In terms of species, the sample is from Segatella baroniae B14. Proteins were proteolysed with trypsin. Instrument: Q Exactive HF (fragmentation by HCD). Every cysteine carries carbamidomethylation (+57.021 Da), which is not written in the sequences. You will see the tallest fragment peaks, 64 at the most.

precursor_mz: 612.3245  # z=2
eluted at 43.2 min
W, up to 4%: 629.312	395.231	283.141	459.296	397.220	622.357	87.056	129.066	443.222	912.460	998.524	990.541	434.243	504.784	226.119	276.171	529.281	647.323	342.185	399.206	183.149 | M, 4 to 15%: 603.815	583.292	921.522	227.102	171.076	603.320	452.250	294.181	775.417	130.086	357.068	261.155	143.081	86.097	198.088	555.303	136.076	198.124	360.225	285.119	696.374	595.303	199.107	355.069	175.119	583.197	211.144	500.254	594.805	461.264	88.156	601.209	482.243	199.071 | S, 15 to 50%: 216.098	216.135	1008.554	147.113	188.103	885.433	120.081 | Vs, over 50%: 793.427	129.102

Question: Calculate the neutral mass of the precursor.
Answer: 1222.634 Da, obtained as 2 × (m/z − 1.00728).

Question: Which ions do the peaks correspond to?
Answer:
147.113: y1
294.181: y2
395.231: y3
452.250: y4
583.292: y5
696.374: y6
793.427: y7
397.220: y7++
921.522: y8
461.264: y8++
1008.554: y9
504.784: y9++
555.303: y10++
216.098: b2
129.102: y1-H2O
130.086: y1-NH3
276.171: y2-H2O
434.243: y4-H2O
283.141: y5-H2O++
775.417: y7-H2O
990.541: y9-H2O
198.088: b2-H2O
199.071: b2-NH3
285.119: b3-H2O
912.460: b9-H2O
87.056: a1
188.103: a2
603.320: precursor-H2O++
603.815: precursor-NH3++
183.149: internal-PL-CO
198.124: internal-SK-H2O
211.144: internal-PL
216.135: internal-SK
342.185: internal-PLM
399.206: internal-PLMG
500.254: internal-PLMGT
647.323: internal-PLMGTF
86.097: imm(L/I)
120.081: imm(F)

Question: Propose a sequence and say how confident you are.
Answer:
1. NTSKPLMGTFK [0.99]

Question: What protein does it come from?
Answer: Large ribosomal subunit protein uL3 (rplC, D8E061), residues 59 to 69.

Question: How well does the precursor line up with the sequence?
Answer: The error is -2.9 ppm relative to the theoretical m/z of 612.3263.

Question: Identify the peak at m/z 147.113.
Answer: Ion: y1. m/z: 147.113. Corresponds to the last residue (K), charge 1+.